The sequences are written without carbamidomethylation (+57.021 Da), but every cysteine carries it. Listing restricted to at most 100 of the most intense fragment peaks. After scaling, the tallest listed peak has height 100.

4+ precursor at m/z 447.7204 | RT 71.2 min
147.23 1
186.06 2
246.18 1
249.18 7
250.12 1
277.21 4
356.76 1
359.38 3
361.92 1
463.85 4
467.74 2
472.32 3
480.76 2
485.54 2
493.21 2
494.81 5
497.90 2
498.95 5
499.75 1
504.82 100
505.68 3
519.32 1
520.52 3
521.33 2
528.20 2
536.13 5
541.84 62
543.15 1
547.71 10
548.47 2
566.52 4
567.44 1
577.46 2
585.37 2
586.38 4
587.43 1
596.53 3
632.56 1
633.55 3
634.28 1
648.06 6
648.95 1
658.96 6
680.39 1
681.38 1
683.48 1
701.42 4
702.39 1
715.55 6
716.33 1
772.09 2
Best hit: FEGCYHGHVDNLLVK
Assignment confidence: confident
Modified residues: only the fixed ones | Theoretical neutral mass: 1786.8461 Da | Precursor mass error: +3.6 ppm | Matched intensity: 75% | Cleavages seen: 10 of 14 | Protein match: Glutamate-1-semialdehyde 2,1-aminomutase (hemL, Q6MHT9) | Location: 140-154 | Observed mass: 1786.852 Da
Assignments:
504.82,y13^3+
541.84,y14-18^3+ or b14-18^3+
547.71,y14^3+
249.18,a2
648.06,y11^2+
658.96,b11^2+
494.81,b8^2+
701.42,y6
586.38,y5
277.21,b2
566.52,y10^2+
359.38,y3
472.32,y4
772.09,b13^2+
587.43,y5 iso1
702.39,y6 iso1

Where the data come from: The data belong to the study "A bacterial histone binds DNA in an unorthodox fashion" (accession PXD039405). Sample details: organism: Bdellovibrio bacteriovorus; material: cells; extract: sucrose gradient top fraction (soluble cytosolic proteins); method: LTQ Orbitrap Velos, CID, 120 min stepped gradient. Digestion protease: trypsin. Which fragmentation method? CID. MS2 resolution: low (0.5 m/z tolerance).